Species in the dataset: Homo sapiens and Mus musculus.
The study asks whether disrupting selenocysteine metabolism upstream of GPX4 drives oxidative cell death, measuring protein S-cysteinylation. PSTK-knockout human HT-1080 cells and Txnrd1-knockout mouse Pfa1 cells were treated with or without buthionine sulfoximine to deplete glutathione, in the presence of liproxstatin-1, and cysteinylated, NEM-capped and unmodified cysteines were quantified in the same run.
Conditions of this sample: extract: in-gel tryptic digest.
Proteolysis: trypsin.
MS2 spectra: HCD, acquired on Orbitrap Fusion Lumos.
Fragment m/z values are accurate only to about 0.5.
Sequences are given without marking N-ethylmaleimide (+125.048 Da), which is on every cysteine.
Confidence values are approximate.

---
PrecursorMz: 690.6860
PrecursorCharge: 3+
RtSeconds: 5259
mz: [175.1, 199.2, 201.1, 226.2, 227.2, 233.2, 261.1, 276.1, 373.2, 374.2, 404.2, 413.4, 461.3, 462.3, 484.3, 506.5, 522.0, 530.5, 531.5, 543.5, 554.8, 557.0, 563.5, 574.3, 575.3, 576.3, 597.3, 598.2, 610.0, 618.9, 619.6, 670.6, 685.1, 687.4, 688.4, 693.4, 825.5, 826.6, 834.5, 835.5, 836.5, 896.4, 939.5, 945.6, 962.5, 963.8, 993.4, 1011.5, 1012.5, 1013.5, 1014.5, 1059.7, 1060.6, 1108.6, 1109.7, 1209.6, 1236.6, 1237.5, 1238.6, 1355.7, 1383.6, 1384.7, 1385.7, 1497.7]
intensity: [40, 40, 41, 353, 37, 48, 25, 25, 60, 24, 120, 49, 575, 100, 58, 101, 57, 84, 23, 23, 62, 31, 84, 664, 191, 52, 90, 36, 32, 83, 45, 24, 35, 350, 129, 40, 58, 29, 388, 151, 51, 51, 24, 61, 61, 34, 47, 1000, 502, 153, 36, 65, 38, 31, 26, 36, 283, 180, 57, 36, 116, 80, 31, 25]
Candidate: RPTEICADPQFIIGGATR (99%)
Calculated mass: 2069.0364 Da; Explained intensity: 83%; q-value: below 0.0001; Observed mass: 2069.036 Da; Order taken from the database: R1-E4, G15-A16
Fragment assignments:
175.1 y1
276.1 y2
404.2 y4
461.3 y5
574.3 y6
687.4 y7
834.5 y8
962.5 y9
1059.7 y10
530.5 y10(2+)
484.3 b4
597.3 b5
825.5 b6
413.4 b6(2+)
896.4 b7
1011.5 b8
506.5 b8(2+)
1108.6 b9
554.8 b9(2+)
1236.6 b10
618.9 b10(2+)
1383.6 b11
993.4 b8-H2O
939.5 b17-H2O(2+)
226.2 a2
462.3 y5 M+1
575.3 y6 M+1
598.2 b5 M+1
688.4 y7 M+1
826.6 b6 M+1
835.5 y8 M+1
1012.5 b8 M+1
1060.6 y10 M+1
1109.7 b9 M+1
1237.5 b10 M+1
1384.7 b11 M+1